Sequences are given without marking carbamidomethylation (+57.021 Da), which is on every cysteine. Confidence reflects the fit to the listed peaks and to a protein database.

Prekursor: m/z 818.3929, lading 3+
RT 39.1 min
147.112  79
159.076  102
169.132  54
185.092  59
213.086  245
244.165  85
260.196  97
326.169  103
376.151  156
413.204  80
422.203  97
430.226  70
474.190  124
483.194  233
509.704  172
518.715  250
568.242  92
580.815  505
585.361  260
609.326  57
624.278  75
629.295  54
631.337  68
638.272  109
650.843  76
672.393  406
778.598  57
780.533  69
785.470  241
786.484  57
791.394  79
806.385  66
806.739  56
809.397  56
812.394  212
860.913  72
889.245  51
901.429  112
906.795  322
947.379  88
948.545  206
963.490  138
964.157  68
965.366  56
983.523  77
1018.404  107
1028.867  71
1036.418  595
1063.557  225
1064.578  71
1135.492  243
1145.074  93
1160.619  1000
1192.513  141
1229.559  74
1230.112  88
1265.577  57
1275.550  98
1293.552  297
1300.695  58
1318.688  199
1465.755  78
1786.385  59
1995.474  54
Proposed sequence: EGM(ox)VRCDTAVGTPDYISPEVLK [secure]
PTMs: oxidation on M3
Theoretical neutral mass: 2452.1614 Da
Precursor mass error: -1.8 ppm
Cleavages seen: 12 of 21
Order not shown by the fragments: E1-T8, P18-V20
Peak annotations:
1160.619	y10
1036.418	b9
580.815	y10++
672.393	y6
1293.552	b12
585.361	y5
518.715	b9++
213.086	int. PD
1135.492	b10
785.470	y7
483.194	b8++
1063.557	y9
812.394	parent-H2O+++
948.545	y8
1318.688	y12
509.704	b9-H2O++
376.151	int. PDY
1192.513	b11
474.190	b8-H2O++
638.272	b12-H2O++
1018.404	b9-H2O
326.169	int. PEV
159.076	a2
1275.550	b12-H2O
260.196	y2
568.242	b10++
947.379	b8-H2O
413.204	int. SPEV
147.112	y1
650.843	y12-H2O++
1229.559	b12-CH4SO
631.337	y11++
185.092	int. SP
1300.695	y12-H2O
965.366	b8

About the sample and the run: Origin (species): Homo sapiens. The digestion used trypsin. Fragmentation technique: HCD.